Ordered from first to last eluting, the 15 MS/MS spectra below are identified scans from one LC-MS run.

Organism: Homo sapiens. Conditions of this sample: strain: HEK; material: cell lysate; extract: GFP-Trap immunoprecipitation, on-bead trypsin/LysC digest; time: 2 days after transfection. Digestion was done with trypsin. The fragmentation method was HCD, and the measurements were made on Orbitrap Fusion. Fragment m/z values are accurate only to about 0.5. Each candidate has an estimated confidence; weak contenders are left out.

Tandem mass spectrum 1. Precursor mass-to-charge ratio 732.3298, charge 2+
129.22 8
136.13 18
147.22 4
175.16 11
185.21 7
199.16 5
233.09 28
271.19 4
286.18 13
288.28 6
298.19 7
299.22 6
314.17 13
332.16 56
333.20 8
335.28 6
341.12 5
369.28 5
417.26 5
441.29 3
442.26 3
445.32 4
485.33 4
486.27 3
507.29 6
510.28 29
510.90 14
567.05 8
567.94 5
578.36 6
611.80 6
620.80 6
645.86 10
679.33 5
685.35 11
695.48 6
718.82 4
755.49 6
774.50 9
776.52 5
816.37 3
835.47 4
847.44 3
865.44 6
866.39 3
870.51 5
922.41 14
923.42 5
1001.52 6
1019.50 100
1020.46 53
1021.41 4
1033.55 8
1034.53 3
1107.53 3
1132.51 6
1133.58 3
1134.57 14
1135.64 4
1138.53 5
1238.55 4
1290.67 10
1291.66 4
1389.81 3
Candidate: ECVLPGGETAGDMGK
Match confidence: high
Species: Homo sapiens
Explained peaks: 147.22 = y1+, 335.28 = y3+, 507.29 = y5+, 578.36 = y6+, 679.33 = y7+, 865.44 = y9+, 922.41 = y10+, 1019.50 = y11+, 510.28 = y11++, 1132.51 = y12+, 233.09 = b2+, 332.16 = b3+, 445.32 = b4+, 129.22 = y1-H2O+, 847.44 = y9-H2O+, 1001.52 = y11-H2O+, 314.17 = b3-H2O+, 417.26 = a4+, 866.39 = y9+ isotope, 923.42 = y10+ isotope, 1020.46 = y11+ isotope, 1133.58 = y12+ isotope

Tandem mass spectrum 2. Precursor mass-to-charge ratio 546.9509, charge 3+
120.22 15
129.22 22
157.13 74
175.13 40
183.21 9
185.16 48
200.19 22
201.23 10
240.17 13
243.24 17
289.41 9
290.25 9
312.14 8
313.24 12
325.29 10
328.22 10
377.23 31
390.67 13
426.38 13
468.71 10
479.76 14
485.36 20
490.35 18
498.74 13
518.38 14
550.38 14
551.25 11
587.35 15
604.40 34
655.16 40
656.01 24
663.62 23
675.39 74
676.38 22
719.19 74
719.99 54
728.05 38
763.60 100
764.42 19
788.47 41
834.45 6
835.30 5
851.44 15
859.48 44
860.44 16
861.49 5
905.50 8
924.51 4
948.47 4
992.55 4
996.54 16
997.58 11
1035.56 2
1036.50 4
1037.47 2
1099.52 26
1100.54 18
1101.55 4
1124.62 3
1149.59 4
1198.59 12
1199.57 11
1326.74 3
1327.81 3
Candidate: LAQQVCHAIANISDR
Match confidence: high
Species: Homo sapiens
Explained peaks: 175.13 = y1+, 290.25 = y2+, 377.23 = y3+, 490.35 = y4+, 604.40 = y5+, 675.39 = y6+, 788.47 = y7+, 859.48 = y8+, 996.54 = y9+, 498.74 = y9++, 1099.52 = y10+, 550.38 = y10++, 1198.59 = y11+, 1326.74 = y12+, 728.05 = y13++, 763.60 = y14++, 185.16 = b2+, 313.24 = b3+, 390.67 = b7++, 851.44 = b8+, 426.38 = b8++, 1035.56 = b10+, 518.38 = b10++, 1149.59 = b11+, 587.35 = y5-NH3+, 834.45 = b8-NH3+, 157.13 = a2+ or y1-H2O+, 676.38 = y6+ isotope, 860.44 = y8+ isotope, 997.58 = y9+ isotope, 1100.54 = y10+ isotope, 1199.57 = y11+ isotope, 1327.81 = y12+ isotope

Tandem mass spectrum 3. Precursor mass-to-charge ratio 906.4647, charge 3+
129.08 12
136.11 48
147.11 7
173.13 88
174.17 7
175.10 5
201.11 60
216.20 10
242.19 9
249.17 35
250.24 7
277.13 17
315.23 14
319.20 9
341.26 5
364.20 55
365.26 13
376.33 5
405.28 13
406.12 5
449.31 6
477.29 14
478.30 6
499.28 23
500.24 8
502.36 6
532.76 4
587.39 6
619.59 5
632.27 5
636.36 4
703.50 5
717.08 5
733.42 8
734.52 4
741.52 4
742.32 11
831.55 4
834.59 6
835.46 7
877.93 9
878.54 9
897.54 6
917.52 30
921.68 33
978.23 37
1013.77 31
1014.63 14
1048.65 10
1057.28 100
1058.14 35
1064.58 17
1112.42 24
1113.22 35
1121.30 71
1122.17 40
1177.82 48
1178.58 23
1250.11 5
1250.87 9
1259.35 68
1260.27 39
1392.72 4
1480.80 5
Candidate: TVYLQSALSSSTSAEKFPSPHPSPAK
Match confidence: very high
Species: Homo sapiens
Explained peaks: 147.11 = y1+, 315.23 = y3+, 499.28 = y5+, 636.36 = y6+, 733.42 = y7+, 917.52 = y9+, 1064.58 = y10+, 532.76 = y10++, 1392.72 = y13+, 834.59 = y16++, 877.93 = y17++, 921.68 = y18++, 978.23 = y19++, 1013.77 = y20++, 1057.28 = y21++, 1121.30 = y22++, 1177.82 = y23++, 1259.35 = y24++, 201.11 = b2+, 364.20 = b3+, 477.29 = b4+, 1250.87 = b24++, 129.08 = y1-H2O+, 587.39 = b5-H2O+, 173.13 = a2+, 449.31 = a4+, 1112.42 = y22-H2O++ or y22-NH3++, 136.11 = Imm-Y, 365.26 = b3+ isotope, 500.24 = y5+ isotope, 734.52 = y7+ isotope

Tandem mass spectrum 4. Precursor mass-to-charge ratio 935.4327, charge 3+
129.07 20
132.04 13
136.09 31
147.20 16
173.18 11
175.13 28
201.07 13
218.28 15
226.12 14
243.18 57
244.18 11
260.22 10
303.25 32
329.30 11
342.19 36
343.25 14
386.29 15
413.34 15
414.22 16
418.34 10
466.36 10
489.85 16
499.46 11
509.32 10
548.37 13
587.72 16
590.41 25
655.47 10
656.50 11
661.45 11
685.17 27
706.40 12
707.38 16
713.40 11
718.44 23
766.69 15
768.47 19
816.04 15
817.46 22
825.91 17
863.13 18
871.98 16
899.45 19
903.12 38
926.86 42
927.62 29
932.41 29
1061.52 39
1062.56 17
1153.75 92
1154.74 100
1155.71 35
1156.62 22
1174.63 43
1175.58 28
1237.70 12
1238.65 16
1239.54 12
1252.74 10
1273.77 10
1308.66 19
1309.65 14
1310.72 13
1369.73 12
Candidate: TVQHQDCSPLSGDYVIEDVQGDDKR
Match confidence: high
Species: Homo sapiens
Explained peaks: 175.13 = y1+, 303.25 = y2+, 418.34 = y3+, 590.41 = y5+, 718.44 = y6+, 817.46 = y7+, 932.41 = y8+, 1061.52 = y9+, 1174.63 = y10+, 1273.77 = y11+, 1238.65 = y22++, 201.07 = b2+, 329.30 = b3+, 466.36 = b4+, 899.45 = b8+, 685.17 = b13++, 766.69 = b14++, 816.04 = b15++, 173.18 = a2+, 136.09 = Imm-Y, 1062.56 = y9+ isotope, 1175.58 = y10+ isotope

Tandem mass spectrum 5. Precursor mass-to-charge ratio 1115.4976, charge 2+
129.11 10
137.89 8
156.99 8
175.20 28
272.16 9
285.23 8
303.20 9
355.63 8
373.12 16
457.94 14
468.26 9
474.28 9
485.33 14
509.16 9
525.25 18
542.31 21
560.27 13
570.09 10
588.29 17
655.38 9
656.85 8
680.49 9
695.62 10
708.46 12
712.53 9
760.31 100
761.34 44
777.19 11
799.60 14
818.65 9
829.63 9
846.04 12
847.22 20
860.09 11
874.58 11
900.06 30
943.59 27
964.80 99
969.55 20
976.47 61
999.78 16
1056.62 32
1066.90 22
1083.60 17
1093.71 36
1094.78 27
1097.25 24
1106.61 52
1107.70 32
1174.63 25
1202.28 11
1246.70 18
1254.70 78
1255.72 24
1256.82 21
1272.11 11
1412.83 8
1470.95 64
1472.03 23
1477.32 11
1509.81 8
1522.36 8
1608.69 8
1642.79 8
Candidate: [+42.0106]-MEERGDSEPTPGCSGLGPGGVR
Match confidence: high
Species: Homo sapiens
Explained peaks: 175.20 = y1+, 485.33 = y5+, 542.31 = y6+, 655.38 = y7+, 712.53 = y8+, 799.60 = y9+, 1056.62 = y12+, 1254.70 = y14+, 1470.95 = y16+, 1642.79 = y18+, 900.06 = y19++, 964.80 = y20++, 303.20 = b2+, 588.29 = b4+, 760.31 = b6+, 847.22 = b7+, 976.47 = b8+, 1174.63 = b10+, 468.26 = y5-NH3+, 525.25 = y6-NH3+, 285.23 = b2-H2O+, 560.27 = a4+, 1106.61 = parent-H2O++, 761.34 = b6+ isotope, 1255.72 = y14+ isotope, 1472.03 = y16+ isotope

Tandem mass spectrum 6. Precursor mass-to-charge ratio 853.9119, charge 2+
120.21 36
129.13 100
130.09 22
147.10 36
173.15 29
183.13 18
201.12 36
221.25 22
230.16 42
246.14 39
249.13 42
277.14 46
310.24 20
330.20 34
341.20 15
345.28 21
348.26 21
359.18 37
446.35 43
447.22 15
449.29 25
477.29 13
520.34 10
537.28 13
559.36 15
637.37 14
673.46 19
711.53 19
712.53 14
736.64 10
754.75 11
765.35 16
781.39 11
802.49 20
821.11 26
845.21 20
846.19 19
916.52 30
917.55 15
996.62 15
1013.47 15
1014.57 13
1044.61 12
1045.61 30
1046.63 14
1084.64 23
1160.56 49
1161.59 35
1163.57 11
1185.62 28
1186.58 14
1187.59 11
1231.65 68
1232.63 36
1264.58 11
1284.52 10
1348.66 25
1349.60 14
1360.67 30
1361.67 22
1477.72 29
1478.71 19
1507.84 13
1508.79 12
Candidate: TKEYTACELMNIYK
Match confidence: high
Species: Homo sapiens
Explained peaks: 147.10 = y1+, 310.24 = y2+, 537.28 = y4+, 781.39 = y6+, 1013.47 = y8+, 1084.64 = y9+, 1185.62 = y10+, 1348.66 = y11+, 1477.72 = y12+, 230.16 = b2+, 359.18 = b3+, 1284.52 = b11+, 129.13 = y1-H2O+, 341.20 = b3-H2O+, 520.34 = y4-NH3+ or b9++, 845.21 = parent-H2O++, 1186.58 = y10+ isotope, 1349.60 = y11+ isotope, 1478.71 = y12+ isotope

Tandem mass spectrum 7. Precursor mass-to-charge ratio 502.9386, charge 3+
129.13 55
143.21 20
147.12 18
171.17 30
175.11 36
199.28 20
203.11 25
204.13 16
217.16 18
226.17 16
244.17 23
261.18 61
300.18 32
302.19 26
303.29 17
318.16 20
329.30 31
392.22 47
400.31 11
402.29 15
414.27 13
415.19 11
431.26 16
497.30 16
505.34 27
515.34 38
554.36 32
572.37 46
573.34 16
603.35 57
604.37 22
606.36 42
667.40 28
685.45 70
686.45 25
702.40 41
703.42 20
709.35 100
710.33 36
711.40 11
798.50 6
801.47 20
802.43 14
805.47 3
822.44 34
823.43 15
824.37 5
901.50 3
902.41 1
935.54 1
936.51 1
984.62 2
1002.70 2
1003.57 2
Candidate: GLKDGTILCTLMNK
Match confidence: high
Species: Homo sapiens
Explained peaks: 147.12 = y1+, 261.18 = y2+, 392.22 = y3+, 505.34 = y4+, 606.36 = y5+, 709.35 = y6+, 822.44 = y7+, 935.54 = y8+, 171.17 = b2+, 414.27 = b4+, 572.37 = b6+, 685.45 = b7+, 798.50 = b8+, 901.50 = b9+, 1002.70 = b10+, 129.13 = y1-H2O+, 244.17 = y2-NH3+, 805.47 = y7-NH3+, 554.36 = b6-H2O+, 667.40 = b7-H2O+, 984.62 = b10-H2O+, 143.21 = a2+, 497.30 = parent-H2O+++, 573.34 = b6+ isotope, 686.45 = b7+ isotope, 710.33 = y6+ isotope, 823.43 = y7+ isotope, 902.41 = b9+ isotope

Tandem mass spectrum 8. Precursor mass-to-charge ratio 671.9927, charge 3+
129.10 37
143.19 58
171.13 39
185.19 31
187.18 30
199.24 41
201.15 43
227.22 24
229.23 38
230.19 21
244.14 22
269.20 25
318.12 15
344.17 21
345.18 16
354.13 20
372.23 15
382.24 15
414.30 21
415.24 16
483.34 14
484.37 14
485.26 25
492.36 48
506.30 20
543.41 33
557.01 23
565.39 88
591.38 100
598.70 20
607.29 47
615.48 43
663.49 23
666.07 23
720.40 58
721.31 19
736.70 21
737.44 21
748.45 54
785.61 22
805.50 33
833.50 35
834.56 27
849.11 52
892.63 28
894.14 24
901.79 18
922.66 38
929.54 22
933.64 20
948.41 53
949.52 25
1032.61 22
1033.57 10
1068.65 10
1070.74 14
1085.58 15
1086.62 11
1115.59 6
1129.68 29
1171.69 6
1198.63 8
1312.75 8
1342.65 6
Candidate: GLFSHMQQHDILDTLCR
Match confidence: high
Species: Homo sapiens
Explained peaks: 492.36 = y4+, 607.29 = y5+, 720.40 = y6+, 833.50 = y7+, 948.41 = y8+, 1085.58 = y9+, 543.41 = y9++, 736.70 = y12++, 805.50 = y13++, 849.11 = y14++, 922.66 = y15++, 615.48 = y15+++, 171.13 = b2+, 318.12 = b3+, 929.54 = b8+, 591.38 = b10++, 143.19 = a2+, 666.07 = parent-H2O+++, 721.31 = y6+ isotope, 949.52 = y8+ isotope, 1086.62 = y9+ isotope

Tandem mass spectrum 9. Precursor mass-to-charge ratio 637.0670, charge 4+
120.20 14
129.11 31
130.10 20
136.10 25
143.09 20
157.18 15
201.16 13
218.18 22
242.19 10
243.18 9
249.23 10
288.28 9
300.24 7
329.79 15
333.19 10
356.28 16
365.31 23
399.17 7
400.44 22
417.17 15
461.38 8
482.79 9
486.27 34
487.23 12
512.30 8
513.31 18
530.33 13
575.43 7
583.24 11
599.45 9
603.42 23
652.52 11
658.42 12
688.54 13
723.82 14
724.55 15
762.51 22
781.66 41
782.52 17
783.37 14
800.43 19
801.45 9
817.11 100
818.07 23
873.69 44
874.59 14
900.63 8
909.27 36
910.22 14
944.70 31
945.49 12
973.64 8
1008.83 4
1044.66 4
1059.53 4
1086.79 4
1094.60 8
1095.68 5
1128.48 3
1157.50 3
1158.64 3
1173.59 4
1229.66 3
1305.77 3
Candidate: QCANLQAAIADAEQRGEMALKDAK
Match confidence: high
Explained peaks: 218.18 = y2+, 333.19 = y3+, 461.38 = y4+, 688.54 = y12++, 723.82 = y13++, 781.66 = y14++, 817.11 = y15++, 873.69 = y16++, 909.27 = y17++, 944.70 = y18++, 1008.83 = y19++, 1157.50 = y22++, 417.17 = b4+, 530.33 = b5+, 658.42 = b6+, 329.79 = b6++, 365.31 = b7++, 800.43 = b8+, 129.11 = y1-H2O+, 201.16 = y2-NH3+, 1229.66 = y11-NH3+, 399.17 = b4-H2O+, 512.30 = b5-H2O+, 513.31 = b5-NH3+, 801.45 = b8+ isotope

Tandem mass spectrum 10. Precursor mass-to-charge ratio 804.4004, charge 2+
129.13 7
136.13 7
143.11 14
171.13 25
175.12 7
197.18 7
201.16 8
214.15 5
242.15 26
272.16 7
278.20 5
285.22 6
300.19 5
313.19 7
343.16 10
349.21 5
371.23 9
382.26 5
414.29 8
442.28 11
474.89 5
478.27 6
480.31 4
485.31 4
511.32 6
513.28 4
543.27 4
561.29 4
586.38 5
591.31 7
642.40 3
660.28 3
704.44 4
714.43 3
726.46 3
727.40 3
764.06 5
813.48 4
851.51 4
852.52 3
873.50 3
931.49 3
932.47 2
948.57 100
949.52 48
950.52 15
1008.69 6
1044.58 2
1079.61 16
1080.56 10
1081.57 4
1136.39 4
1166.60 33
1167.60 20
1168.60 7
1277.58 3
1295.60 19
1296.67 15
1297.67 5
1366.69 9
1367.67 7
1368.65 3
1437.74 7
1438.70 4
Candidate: VAAAESMPFLLECAR
Match confidence: high
Species: Homo sapiens
Explained peaks: 175.12 = y1+, 349.21 = y3+, 478.27 = y4+, 591.31 = y5+, 704.44 = y6+, 851.51 = y7+, 948.57 = y8+, 474.89 = y8++, 1079.61 = y9+, 1166.60 = y10+, 1295.60 = y11+, 1366.69 = y12+, 1437.74 = y13+, 171.13 = b2+, 242.15 = b3+, 313.19 = b4+, 442.28 = b5+, 660.28 = b7+, 931.49 = y8-NH3+, 1277.58 = y11-H2O+, 511.32 = b6-H2O+, 642.40 = b7-H2O+, 143.11 = a2+, 214.15 = a3+, 285.22 = a4+, 414.29 = a5+, 852.52 = y7+ isotope, 949.52 = y8+ isotope, 1080.56 = y9+ isotope, 1167.60 = y10+ isotope, 1296.67 = y11+ isotope, 1367.67 = y12+ isotope, 1438.70 = y13+ isotope

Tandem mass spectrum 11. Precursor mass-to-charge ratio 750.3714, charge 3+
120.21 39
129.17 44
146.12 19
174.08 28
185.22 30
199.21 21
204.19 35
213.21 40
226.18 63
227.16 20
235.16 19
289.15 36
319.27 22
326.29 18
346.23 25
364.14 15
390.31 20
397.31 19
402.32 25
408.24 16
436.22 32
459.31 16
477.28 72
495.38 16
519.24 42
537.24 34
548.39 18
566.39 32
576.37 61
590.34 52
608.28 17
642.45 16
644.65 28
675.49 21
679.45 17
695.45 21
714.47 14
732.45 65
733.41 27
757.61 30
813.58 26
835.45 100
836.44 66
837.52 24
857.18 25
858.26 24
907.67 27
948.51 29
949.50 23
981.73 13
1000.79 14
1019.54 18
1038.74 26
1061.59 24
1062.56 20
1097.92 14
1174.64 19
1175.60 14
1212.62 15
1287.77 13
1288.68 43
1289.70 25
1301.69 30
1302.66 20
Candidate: [+42.0106]-MDFTAQPKPATALCGVVSADGK
Match confidence: high
Species: Homo sapiens
Explained peaks: 204.19 = y2+, 319.27 = y3+, 390.31 = y4+, 477.28 = y5+, 576.37 = y6+, 675.49 = y7+, 732.45 = y8+, 835.45 = y9+, 948.51 = y10+, 1019.54 = y11+, 1288.68 = y14+, 757.61 = y16++, 857.18 = y18++, 907.67 = y19++, 1038.74 = y21++, 174.08 = b1+, 289.15 = b2+, 436.22 = b3+, 537.24 = b4+, 608.28 = b5+, 1301.69 = b12+, 129.17 = y1-H2O+, 459.31 = y5-H2O+, 714.47 = y8-H2O+, 1174.64 = y13-NH3+, 519.24 = b4-H2O+, 1212.62 = b11-H2O+, 642.45 = b12-H2O++, 146.12 = a1+, 408.24 = a3+, 120.21 = Imm-F, 733.41 = y8+ isotope, 836.44 = y9+ isotope, 1175.60 = y13-NH3+ isotope, 1289.70 = y14+ isotope, 1302.66 = b12+ isotope

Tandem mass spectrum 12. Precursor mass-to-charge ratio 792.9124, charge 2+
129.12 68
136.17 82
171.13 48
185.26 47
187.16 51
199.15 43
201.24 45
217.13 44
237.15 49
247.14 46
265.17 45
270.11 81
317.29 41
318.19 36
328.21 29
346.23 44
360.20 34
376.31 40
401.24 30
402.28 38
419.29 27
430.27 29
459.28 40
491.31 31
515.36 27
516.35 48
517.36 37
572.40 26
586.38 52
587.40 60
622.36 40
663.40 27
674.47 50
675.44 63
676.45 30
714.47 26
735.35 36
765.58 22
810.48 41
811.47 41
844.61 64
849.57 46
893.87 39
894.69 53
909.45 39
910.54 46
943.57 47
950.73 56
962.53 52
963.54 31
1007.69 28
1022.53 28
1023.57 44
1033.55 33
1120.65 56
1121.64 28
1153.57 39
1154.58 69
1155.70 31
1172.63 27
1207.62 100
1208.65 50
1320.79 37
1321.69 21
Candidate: YTISSALNLMQICK
Match confidence: high
Species: Homo sapiens
Explained peaks: 491.31 = y4+, 622.36 = y5+, 735.35 = y6+, 849.57 = y7+, 962.53 = y8+, 1033.55 = y9+, 1120.65 = y10+, 1207.62 = y11+, 1320.79 = y12+, 265.17 = b2+, 129.12 = y1-H2O+, 247.14 = b2-H2O+, 360.20 = b3-H2O+, 237.15 = a2+, 1121.64 = y10+ isotope, 1208.65 = y11+ isotope, 1321.69 = y12+ isotope

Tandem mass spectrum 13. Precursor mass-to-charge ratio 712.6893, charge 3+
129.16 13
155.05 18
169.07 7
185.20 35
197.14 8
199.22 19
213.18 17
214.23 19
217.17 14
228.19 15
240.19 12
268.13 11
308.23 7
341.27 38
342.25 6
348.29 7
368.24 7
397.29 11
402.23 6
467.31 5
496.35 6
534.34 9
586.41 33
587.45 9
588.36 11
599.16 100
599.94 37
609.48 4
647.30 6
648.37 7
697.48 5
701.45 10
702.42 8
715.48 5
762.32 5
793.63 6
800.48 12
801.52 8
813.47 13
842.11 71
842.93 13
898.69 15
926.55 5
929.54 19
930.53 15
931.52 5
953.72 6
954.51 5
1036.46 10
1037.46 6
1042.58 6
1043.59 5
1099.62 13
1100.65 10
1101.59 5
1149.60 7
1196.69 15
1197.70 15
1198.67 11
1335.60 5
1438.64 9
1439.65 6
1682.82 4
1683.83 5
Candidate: IVQIPFCGEIDCEDWIKK
Match confidence: high
Species: Homo sapiens
Explained peaks: 1036.46 = y8+, 1149.60 = y9+, 1335.60 = y11+, 1438.64 = y12+, 793.63 = y13++, 1682.82 = y14+, 842.11 = y14++, 898.69 = y15++, 213.18 = b2+, 341.27 = b3+, 129.16 = y1-H2O+, 800.48 = y6-H2O+, 534.34 = b5-NH3+, 1197.70 = b11-H2O+, 715.48 = b13-H2O++, 185.20 = a2+, 599.16 = b11-H2O++ or y15+++, 1037.46 = y8+ isotope, 1198.67 = b11-H2O+ isotope, 1439.65 = y12+ isotope, 1683.83 = y14+ isotope

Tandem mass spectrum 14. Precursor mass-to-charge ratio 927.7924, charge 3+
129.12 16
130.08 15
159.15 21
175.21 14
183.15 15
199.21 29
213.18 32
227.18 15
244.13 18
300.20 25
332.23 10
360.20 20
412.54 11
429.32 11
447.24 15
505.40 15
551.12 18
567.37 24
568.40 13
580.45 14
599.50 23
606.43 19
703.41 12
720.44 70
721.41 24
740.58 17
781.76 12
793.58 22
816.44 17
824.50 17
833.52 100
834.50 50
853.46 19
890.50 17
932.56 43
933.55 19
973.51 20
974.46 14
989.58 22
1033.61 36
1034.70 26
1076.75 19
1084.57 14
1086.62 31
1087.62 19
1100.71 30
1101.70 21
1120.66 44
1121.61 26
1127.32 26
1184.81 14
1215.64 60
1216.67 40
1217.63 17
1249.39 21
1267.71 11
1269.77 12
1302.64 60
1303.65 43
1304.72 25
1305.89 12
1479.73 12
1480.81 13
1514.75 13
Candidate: LLNETRDMLESPDFSTVLNTCLNR
Match confidence: high
Species: Homo sapiens
Explained peaks: 175.21 = y1+, 505.40 = y4+, 606.43 = y5+, 720.44 = y6+, 833.52 = y7+, 932.56 = y8+, 1033.61 = y9+, 1120.66 = y10+, 1267.71 = y11+, 1479.73 = y13+, 740.58 = y13++, 890.50 = y23+++, 227.18 = b2+, 973.51 = b8+, 1086.62 = b9+, 1215.64 = b10+, 1302.64 = b11+, 1514.75 = b13+, 703.41 = y6-NH3+, 816.44 = y7-NH3+, 824.50 = b7-H2O+, 199.21 = a2+, 721.41 = y6+ isotope, 834.50 = y7+ isotope, 933.55 = y8+ isotope, 974.46 = b8+ isotope, 1034.70 = y9+ isotope, 1087.62 = b9+ isotope, 1121.61 = y10+ isotope, 1216.67 = b10+ isotope, 1303.65 = b11+ isotope, 1480.81 = y13+ isotope

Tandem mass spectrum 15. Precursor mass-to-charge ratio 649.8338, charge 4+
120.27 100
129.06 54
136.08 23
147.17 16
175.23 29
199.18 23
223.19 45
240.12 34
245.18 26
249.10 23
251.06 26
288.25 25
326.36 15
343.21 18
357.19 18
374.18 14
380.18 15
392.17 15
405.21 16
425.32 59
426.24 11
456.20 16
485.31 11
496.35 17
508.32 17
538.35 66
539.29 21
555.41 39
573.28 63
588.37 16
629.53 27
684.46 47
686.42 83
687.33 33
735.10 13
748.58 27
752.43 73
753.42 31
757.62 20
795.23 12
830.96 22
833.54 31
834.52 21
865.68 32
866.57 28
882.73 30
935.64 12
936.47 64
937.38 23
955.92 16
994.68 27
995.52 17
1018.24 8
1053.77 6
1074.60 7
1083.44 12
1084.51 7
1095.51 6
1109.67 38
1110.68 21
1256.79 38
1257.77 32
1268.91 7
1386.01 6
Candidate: KDTEVLFCFEQFDELTLLHLR
Match confidence: high
Species: Homo sapiens
Explained peaks: 175.23 = y1+, 288.25 = y2+, 425.32 = y3+, 538.35 = y4+, 326.36 = y5++, 752.43 = y6+, 865.68 = y7+, 994.68 = y8+, 1109.67 = y9+, 1256.79 = y10+, 757.62 = y12++, 830.96 = y13++, 882.73 = y14++, 955.92 = y15++, 573.28 = b5+, 686.42 = b6+, 833.54 = b7+, 936.47 = b8+, 1083.44 = b9+, 748.58 = y12-H2O++, 456.20 = b4-H2O+, 555.41 = y9++ or b5-H2O+, 120.27 = Imm-F, 426.24 = y3+ isotope, 539.29 = y4+ isotope, 687.33 = b6+ isotope, 753.42 = y6+ isotope, 834.52 = b7+ isotope, 937.38 = b8+ isotope, 995.52 = y8+ isotope, 1084.51 = b9+ isotope, 1110.68 = y9+ isotope, 1257.77 = y10+ isotope